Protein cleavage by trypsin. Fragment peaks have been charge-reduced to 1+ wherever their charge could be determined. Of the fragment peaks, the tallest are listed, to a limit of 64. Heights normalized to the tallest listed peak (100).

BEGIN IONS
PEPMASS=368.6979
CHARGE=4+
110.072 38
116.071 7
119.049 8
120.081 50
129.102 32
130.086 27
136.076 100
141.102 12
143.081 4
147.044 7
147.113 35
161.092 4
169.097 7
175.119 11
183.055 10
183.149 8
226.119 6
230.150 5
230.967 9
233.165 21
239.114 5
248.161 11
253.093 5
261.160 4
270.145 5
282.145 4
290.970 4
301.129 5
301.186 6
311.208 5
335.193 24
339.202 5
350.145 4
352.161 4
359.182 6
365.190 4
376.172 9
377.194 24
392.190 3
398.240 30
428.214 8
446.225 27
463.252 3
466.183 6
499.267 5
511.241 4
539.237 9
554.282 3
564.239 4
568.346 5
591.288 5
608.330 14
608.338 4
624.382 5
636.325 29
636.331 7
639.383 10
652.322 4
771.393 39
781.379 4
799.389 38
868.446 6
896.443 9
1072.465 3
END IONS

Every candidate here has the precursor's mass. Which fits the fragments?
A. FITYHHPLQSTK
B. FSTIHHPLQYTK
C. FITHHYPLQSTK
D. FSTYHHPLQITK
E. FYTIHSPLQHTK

FITHHYPLQSTK, choice C. b and y ions matched to peaks: 7 for A, 3 for B, 9 for C, 2 for D and 2 for E.

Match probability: 0.99
Labelled peaks: {"imm. H": 110.072, "y2-NH3++": 116.071, "imm. F": 120.081, "y1-H2O": 129.102, "y1-NH3": 130.086, "imm. Y": 136.076, "y1": 147.113, "y2-H2O": 230.150, "a2": 233.165, "internal TH": 239.114, "y2": 248.161, "b2": 261.160, "internal HY": 301.129, "y3": 335.193, "internal PLQ": 339.202, "internal THH": 376.172, "y4-NH3": 446.225, "y4": 463.252, "b4": 499.267, "internal THHY": 539.237, "a5": 608.330, "b5": 636.325, "a6": 771.393, "b6-H2O": 781.379, "b6": 799.389, "a7": 868.446, "b7": 896.443}